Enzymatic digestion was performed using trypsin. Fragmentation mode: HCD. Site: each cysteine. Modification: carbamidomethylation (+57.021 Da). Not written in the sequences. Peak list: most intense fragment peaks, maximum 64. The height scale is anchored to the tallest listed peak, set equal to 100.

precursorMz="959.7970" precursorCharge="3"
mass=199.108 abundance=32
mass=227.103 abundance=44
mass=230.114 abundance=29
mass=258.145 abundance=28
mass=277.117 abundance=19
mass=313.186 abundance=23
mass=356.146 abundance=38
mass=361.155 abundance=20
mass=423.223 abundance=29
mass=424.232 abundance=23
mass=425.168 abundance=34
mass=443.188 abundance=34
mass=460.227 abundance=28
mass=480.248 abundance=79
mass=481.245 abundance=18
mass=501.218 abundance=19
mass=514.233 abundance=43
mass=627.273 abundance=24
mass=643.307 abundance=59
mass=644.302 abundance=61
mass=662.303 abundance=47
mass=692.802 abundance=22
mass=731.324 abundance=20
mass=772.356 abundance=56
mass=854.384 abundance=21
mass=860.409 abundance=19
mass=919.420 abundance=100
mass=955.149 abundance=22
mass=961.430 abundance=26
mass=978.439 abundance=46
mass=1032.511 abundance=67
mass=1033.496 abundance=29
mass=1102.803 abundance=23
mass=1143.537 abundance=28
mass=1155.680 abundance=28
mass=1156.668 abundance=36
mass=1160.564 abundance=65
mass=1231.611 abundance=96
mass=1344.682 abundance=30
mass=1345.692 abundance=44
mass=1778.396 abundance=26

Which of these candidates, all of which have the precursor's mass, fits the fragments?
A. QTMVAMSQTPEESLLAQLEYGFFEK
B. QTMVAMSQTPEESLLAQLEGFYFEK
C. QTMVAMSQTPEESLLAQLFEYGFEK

C (QTMVAMSQTPEESLLAQLFEYGFEK).

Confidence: confident, 99%
Assignments: 199.11 [int(TP)] | 227.10 [int(PE)] | 230.11 [b(2)] | 258.15 [y(2)-H2O] | 277.12 [int(FE)] | 313.19 [int(LAQ)] | 356.15 [int(PEE)] | 361.16 [b(3)] | 423.22 [y(3)] | 443.19 [b(4)-NH3] | 460.23 [b(4)] | 480.25 [y(4)] | 514.23 [b(5)-NH3] | 643.31 [y(5)] | 644.30 [b(6)-H2O] | 662.30 [b(6)] | 731.32 [b(7)-H2O] | 772.36 [y(6)] | 919.42 [y(7)] | 961.43 [b(9)-NH3] | 978.44 [b(9)] | 1032.51 [y(8)] | 1143.54 [y(9)-NH3] | 1160.56 [y(9)] | 1231.61 [y(10)] | 1344.68 [y(11)] | 1345.69 [y(11) 13C]